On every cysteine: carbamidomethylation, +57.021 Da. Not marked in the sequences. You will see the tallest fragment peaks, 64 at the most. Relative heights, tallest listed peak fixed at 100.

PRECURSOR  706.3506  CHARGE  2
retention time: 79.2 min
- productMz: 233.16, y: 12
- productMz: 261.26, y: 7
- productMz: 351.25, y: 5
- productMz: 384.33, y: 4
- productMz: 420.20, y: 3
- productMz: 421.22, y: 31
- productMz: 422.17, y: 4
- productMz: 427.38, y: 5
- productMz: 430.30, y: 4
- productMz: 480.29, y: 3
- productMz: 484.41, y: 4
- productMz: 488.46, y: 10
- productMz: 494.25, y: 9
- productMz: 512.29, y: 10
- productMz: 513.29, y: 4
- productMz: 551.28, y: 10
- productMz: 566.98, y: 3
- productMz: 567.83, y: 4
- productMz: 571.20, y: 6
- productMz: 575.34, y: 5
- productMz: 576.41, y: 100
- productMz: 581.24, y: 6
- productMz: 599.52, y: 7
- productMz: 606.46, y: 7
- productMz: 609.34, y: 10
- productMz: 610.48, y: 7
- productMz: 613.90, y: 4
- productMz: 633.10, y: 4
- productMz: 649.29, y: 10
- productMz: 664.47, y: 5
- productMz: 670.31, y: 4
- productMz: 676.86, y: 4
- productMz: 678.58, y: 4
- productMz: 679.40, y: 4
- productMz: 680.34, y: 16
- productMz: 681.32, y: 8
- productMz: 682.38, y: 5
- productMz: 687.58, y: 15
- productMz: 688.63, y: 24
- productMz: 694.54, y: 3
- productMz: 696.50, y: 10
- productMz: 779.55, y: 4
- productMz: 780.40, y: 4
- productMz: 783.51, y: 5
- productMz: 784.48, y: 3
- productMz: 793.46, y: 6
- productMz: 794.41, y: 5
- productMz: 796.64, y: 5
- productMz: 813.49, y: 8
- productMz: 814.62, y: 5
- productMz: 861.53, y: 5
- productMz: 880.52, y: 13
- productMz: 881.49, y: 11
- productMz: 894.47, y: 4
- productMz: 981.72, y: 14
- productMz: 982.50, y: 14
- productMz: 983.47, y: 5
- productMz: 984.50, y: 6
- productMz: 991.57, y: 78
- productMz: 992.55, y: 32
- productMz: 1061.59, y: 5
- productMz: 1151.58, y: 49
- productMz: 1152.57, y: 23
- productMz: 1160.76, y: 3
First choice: FICPTEIAEFGK
Est. probability: 99%
Elemental formula: C65H98N14O19S
Intensity explained: 54%
Backbone bonds with an ion: 8 of 11
Source protein: Alkyl hydroperoxide reductase C (ahpC, Q1DC07)
Location: 49-60
Protein's organism: Myxococcus xanthus
Measured neutral mass: 1410.687 Da
Assigned peaks: y3 +FGK at 351.25 | y4 +E at 480.29 | y5 +A at 551.28 | y6 +I at 664.47 | y7 +E at 793.46 | y8 +T at 894.47 | y9 +P at 991.57 | y10 +C at 1151.58 | y10^2 at 576.41 | b2 +FI at 261.26 | b3 +C at 421.22 | b7 at 861.53 | b9 +AE at 1061.59 | a2 at 233.16 | b3 isotope at 422.17 | y9 isotope at 992.55 | y10 isotope at 1152.57

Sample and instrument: The biological source of the sample is Myxococcus xanthus DK 1622. Colony cells at interaction zone scraped from CTT agar, sonicated in PBS, reduced/alkylated, filter desalted, trypsin in-solution digest, ZipTip C18; nano-LC C18 (Reprosil) 120 min gradient, LTQ Orbitrap Velos Pro, DDA top10 CID. Sample conditions: strain: DK1622; material: colony cells from interaction zone; medium: CTT agar (1.5%); pairing: wild type with wild type (non-boundary); genotype: wild type. For digestion, trypsin was used. MS/MS on LTQ Orbitrap Velos, fragmentation by CID. Low-resolution MS/MS; allow 0.5 m/z on fragment masses.